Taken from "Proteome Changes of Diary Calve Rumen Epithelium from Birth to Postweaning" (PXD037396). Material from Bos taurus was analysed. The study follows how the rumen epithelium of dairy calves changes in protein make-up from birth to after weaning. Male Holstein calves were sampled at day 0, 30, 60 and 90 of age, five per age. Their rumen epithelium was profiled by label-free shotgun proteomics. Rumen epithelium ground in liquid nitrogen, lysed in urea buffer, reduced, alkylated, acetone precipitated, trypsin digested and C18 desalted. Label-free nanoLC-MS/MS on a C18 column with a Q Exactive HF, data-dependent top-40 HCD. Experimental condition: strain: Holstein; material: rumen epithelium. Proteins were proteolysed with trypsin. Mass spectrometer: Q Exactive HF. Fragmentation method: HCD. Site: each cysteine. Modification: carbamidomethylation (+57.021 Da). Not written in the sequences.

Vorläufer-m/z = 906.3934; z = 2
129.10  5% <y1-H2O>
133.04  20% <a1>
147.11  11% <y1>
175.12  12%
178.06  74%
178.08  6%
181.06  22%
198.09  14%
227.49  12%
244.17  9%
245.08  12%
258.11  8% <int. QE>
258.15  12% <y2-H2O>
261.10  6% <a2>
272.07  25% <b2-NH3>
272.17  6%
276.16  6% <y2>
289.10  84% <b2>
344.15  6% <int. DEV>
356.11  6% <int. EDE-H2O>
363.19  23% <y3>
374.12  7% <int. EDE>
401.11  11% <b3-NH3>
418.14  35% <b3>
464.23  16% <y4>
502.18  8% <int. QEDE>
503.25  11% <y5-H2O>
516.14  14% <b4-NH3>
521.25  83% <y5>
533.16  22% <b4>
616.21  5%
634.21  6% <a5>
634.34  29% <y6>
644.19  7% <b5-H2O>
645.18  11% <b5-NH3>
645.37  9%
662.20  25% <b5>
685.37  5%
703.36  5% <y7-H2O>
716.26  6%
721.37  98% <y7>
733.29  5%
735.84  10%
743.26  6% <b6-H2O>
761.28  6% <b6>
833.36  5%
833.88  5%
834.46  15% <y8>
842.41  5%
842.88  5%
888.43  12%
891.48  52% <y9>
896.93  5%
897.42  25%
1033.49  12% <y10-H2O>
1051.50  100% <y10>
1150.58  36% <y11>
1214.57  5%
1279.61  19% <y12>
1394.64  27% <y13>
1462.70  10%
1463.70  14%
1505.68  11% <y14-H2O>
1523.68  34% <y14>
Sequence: CQEDEVCGISIGTSEK
Reliability: confident
Modifications: only the fixed ones
Mass error: +0.5 ppm
Matched intensity: 75%
Backbone bonds with an ion: 14 of 15
From protein: Lymphocyte antigen 6 complex locus G6E (LY6G6E, A2VDW0)
Protein positions: 46-61
Neutral mass: 1810.772 Da
Order not fixed by the main ion series: C1-Q2